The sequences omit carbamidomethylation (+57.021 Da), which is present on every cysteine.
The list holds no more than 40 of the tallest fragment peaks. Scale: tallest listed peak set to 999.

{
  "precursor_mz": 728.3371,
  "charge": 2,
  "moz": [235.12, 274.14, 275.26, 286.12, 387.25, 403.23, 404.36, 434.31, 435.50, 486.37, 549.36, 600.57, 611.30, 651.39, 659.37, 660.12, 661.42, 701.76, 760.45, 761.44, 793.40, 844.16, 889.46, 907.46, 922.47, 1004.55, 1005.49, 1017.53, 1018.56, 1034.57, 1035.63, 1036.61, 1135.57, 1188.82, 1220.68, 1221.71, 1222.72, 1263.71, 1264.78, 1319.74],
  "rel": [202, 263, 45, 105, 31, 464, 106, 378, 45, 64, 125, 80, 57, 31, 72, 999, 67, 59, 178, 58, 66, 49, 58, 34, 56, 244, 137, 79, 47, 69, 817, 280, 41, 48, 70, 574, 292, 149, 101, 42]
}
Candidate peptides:
* HPWLQ(deam)DEDMKR (confidence 99%)
PTMs: deamidation on Q5; Error: -1.1 ppm; Explained intensity: 81%; Backbone bonds with an ion: 7 of 10; Taxon: Homo sapiens; Measured neutral mass: 1454.660 Da
Ions assigned: b2 = 235.12 | b3-H2O = 403.23 | b3-H2O 13C = 404.36 | y3 = 434.31 | y3 13C = 435.50 | y4 = 549.36 | y9++ = 611.30 | y10++ = 660.12 | y5-NH3 = 661.42 | b6-H2O = 760.45 | y6 = 793.40 | b7-H2O = 889.46 | b7 = 907.46 | y7 = 922.47 | b8-H2O = 1004.55 | y8-H2O = 1017.53 | y8 = 1035.63 | y8 13C = 1036.61 | b9-H2O = 1135.57 | y9 = 1221.71 | y9 13C = 1222.72 | b10-H2O = 1263.71 | b10-H2O 13C = 1264.78

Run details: Sample organism: Homo sapiens. Sample conditions: strain: HEK293T; material: anti-myc immunoprecipitate from cell lysate; treatment: nocodazole; medium: DMEM with 10% fetal bovine serum; extract: anti-myc immunoprecipitation. Acquired on LTQ Orbitrap Elite. Low-resolution MS/MS; allow 0.5 m/z on fragment masses.